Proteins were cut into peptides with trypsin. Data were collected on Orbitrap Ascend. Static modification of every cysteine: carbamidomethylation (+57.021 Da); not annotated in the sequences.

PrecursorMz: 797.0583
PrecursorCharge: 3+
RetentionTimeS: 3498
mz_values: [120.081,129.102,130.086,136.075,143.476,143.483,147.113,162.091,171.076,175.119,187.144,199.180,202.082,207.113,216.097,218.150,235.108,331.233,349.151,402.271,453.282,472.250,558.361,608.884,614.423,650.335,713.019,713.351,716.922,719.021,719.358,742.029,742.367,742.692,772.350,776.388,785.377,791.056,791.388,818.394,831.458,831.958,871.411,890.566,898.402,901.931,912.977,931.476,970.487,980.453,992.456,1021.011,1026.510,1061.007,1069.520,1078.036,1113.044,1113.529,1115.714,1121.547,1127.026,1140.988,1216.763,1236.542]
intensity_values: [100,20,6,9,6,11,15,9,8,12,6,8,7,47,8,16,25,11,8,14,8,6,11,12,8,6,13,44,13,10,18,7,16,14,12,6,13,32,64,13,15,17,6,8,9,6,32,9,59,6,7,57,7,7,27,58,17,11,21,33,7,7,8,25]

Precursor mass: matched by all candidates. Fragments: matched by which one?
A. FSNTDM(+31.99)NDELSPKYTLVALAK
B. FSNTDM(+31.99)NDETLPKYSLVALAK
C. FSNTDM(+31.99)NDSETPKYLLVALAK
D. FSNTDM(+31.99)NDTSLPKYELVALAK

C

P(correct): 90%
Matched peaks: 120.081 imm F | 129.102 y1-H2O | 130.086 y1-NH3 | 136.075 imm Y | 147.113 y1 | 202.082 int. SN | 207.113 a2 | 216.097 int. NT | 218.150 y2 | 235.108 b2 | 331.233 y3 | 349.151 b3 | 402.271 y4 | 558.361 y10++ | 608.884 y11++ | 614.423 y6 | 716.922 y13++ | 719.021 y19+++ | 719.358 y19+++ isotope | 791.056 p-H2O+++ | 791.388 p-NH3+++ | 831.458 y15++ | 831.958 y15++ isotope | 890.566 y8 | 912.977 y16++ | 970.487 y17++ | 1021.011 y18++ | 1069.520 y19-NH3++ | 1078.036 y19++ | 1115.714 y10 | 1121.547 y20++ | 1216.763 y11